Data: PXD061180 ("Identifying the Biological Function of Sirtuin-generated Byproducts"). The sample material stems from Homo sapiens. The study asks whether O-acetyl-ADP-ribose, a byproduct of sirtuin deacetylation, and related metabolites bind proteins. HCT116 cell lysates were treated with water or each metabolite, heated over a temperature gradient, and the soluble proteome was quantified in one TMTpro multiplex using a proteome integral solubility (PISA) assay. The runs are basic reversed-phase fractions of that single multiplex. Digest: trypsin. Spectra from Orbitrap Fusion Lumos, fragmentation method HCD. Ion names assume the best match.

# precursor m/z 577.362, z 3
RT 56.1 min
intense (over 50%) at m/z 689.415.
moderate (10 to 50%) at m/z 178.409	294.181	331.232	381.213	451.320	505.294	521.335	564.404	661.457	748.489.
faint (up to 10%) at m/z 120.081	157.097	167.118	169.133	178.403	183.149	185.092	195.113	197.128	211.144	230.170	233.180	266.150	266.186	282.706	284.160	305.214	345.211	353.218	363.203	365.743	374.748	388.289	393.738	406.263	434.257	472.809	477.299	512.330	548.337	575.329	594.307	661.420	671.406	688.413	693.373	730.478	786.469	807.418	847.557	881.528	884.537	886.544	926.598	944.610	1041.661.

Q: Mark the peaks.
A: int. SP-CO at 157.097, int. PP-CO at 167.118, int. PV-CO at 169.133, int. LP-CO at 183.149, int. SP at 185.092, int. PP at 195.113, int. PV at 197.128, int. LP at 211.144, int. PVS-H2O at 266.150, y2++ at 282.706, int. PVS at 284.160, int. PPV at 294.181, intact tag at 305.214, y3++ at 331.232, int. AALP at 353.218, y4-H2O++ at 365.743, y4++ at 374.748, int. PPVS at 381.213, a1 at 406.263, b1 at 434.257, y1 at 451.320, y6++ at 472.809, a2 at 477.299, b2 at 505.294, y7-H2O++ at 512.330, y7++ at 521.335, a3 at 548.337, y2 at 564.404, a4 at 661.420, y3 at 661.457, b4-H2O at 671.406, b4 at 689.415, y4-H2O at 730.478, y4 at 748.489, b5 at 786.469, y5 at 847.557, y6-H2O at 926.598, y6 at 944.610, y7 at 1041.661

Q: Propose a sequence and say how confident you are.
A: [TMTpro]-EAALPPVSPLK[TMTpro] [99%]